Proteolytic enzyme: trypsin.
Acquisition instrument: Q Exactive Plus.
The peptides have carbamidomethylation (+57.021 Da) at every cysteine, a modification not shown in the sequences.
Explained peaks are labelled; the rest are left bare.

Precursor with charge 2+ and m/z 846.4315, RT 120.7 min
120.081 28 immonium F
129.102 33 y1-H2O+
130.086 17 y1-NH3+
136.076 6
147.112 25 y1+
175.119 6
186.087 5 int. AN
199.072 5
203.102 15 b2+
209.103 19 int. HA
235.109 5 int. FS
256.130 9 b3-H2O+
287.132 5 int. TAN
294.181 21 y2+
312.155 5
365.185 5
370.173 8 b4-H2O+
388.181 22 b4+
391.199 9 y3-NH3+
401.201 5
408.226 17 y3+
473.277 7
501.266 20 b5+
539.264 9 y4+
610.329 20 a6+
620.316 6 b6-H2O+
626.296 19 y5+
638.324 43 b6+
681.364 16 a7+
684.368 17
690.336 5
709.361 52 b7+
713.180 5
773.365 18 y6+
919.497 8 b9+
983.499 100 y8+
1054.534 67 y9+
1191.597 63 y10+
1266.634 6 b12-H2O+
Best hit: TTANLHAPIFSMNFK (high, 99%)
Chemical formula: C77H118N20O21S
Monoisotopic mass: 1690.8501 Da
Mass error: -1.0 ppm
Share of listed intensity explained: 91%
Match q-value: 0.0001
Measured neutral mass: 1690.848 Da
Order not shown by the fragments: A3-N4, P8-I9